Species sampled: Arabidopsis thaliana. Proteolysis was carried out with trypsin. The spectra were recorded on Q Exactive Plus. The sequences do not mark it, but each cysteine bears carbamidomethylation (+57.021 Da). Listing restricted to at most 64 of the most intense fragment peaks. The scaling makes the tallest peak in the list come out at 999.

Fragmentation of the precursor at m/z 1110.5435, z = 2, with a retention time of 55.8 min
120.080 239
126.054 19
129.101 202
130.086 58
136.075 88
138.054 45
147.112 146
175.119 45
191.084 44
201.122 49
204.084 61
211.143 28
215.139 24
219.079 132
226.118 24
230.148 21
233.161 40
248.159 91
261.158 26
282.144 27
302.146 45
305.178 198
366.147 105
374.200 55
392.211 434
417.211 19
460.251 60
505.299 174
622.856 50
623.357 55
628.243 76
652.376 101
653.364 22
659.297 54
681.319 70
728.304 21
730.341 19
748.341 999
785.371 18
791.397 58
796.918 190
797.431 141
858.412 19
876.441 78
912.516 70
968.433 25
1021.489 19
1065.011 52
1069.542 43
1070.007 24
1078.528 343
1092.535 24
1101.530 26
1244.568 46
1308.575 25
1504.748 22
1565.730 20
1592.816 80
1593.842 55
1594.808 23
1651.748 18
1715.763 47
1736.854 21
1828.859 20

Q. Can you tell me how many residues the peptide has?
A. Peptide length = 19 residues.

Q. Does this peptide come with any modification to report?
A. Yes. The peptide carries the following: oxidation on M1.

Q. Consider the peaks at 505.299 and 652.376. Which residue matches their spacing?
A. The gap equals 147.077 and corresponds to phenylalanine (F), which has a residue mass of 147.068.

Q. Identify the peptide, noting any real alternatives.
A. M[+15.9949]AFFDPSRPQDFLFISGTK, 99%

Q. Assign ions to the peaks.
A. 120.080 (F immonium), 129.101 (y1-H2O), 130.086 (y1-NH3), 147.112 (y1), 191.084 (a2), 201.122 (internal IS), 219.079 (b2), 226.118 (internal PQ), 230.148 (y2-H2O), 248.159 (y2), 261.158 (internal FL), 302.146 (b3-CH4SO), 305.178 (y3), 366.147 (b3), 374.200 (y4-H2O), 392.211 (y4), 505.299 (y5), 628.243 (b5), 652.376 (y6), 796.918 (y14^2+), 858.412 (b14^2+), 912.516 (y8), 968.433 (b8), 1101.530 (parent-H2O^2+), 1244.568 (b11-CH4SO), 1308.575 (b11), 1592.816 (y14), 1715.763 (b14), 1828.859 (b15)

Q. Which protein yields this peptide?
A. ATP sulfurylase 1, chloroplastic (APS1, Q9LIK9), residues 400 to 418.

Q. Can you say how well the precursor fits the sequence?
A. Computed m/z 1110.5433, giving +0.1 ppm error.